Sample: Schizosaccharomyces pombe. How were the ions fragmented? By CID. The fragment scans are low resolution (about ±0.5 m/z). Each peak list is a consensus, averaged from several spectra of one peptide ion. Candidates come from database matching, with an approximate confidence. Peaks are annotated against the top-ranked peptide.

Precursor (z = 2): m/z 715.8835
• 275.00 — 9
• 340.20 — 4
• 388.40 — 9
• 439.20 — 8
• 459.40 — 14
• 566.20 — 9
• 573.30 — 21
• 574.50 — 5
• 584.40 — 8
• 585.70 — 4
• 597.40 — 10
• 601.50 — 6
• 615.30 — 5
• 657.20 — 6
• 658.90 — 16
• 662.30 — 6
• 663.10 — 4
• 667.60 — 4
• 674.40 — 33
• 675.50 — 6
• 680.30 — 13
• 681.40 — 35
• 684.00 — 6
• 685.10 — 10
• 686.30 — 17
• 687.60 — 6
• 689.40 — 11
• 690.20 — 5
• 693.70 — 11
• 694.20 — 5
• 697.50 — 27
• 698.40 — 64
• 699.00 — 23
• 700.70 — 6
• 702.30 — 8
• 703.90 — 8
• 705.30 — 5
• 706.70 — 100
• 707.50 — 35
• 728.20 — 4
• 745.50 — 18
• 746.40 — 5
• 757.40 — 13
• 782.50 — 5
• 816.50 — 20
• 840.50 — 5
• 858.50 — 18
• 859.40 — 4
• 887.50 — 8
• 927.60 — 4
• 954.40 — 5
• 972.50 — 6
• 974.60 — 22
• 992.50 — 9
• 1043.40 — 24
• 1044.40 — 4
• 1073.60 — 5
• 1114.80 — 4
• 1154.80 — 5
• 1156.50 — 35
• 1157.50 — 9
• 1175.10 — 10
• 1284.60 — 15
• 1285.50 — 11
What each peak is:
y2	275.00
y3	388.40
y4	459.40
y5	573.30
y6	674.40
y7	745.50
y8	816.50
y9	887.50
y10	974.60
y11	1073.60
y14^2+	658.90
b7	615.30
b8	686.30
b9	757.40
b10	858.50
b11	972.50
b12	1043.40
b13	1156.50
b14	1284.60
b4-H2O	340.20
b5-H2O	439.20
b7-H2O	597.40
b10-H2O	840.50
b11-H2O	954.40
parent-H2O^2+	706.70
y6 iso1	675.50
y7 iso1	746.40
b10 iso1	859.40
b12 iso1	1044.40
b13 iso1	1157.50
b14 iso1	1285.50
Peptide: NAATVSAAATNALQK
Probability correct: 0.99
Alternative assignments: n/a
Modifications: none | Molecular formula: C59H103N19O22 | Calculated mass: 1429.7525 Da | Matched intensity: 56% | Bond coverage: 12 of 14 | Protein: Cytochrome c oxidase polypeptide 5, mitochondrial (cox5, O74988) | Protein positions: 20-34